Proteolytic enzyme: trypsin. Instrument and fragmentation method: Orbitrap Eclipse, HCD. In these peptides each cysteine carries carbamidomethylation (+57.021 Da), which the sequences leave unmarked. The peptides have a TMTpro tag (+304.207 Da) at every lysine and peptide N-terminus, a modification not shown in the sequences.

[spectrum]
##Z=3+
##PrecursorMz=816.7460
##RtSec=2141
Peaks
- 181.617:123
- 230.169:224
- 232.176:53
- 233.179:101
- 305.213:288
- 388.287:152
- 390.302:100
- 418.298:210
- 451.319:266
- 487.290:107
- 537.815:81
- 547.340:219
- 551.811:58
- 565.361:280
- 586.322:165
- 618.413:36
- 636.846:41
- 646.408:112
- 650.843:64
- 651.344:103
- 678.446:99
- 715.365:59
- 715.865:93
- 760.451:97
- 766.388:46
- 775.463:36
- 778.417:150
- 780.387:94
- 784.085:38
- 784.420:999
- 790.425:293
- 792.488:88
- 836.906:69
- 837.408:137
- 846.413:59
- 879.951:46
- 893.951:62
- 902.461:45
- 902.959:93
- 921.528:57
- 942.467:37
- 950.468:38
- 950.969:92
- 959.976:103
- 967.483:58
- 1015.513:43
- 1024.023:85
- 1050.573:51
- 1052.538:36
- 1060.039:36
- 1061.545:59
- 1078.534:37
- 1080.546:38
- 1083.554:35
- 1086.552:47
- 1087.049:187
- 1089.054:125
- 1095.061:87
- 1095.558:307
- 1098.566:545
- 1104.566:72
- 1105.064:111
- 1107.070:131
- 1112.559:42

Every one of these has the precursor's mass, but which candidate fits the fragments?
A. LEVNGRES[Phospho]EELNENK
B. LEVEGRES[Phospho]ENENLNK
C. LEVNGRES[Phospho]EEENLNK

C, namely LEVNGRES[Phospho]EEENLNK.

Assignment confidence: near certain
Explained peaks:
mz,ion
451.319,y1 +K
565.361,y2 +N
678.446,y3 +L
792.488,y4 +N
921.528,y5 +E
1050.573,y6 +E
418.298,b1 +L
547.340,b2 +E
646.408,b3 +V
760.451,b4 +N
487.290,b6^2 +GR
551.811,b7^2 +E
775.463,y4-NH3
902.461,y13-H3PO4^2
586.322,b8-H3PO4^2
650.843,b9-H3PO4^2
715.365,b10-H3PO4^2
836.906,b12-H3PO4^2
950.468,b14-H3PO4^2
390.302,a1
618.413,a3
784.085,parent-H3PO4^3
305.213,cleaved tag
715.865,b10-H3PO4^2 iso1
837.408,b12-H3PO4^2 iso1
902.959,y13-H3PO4^2 iso1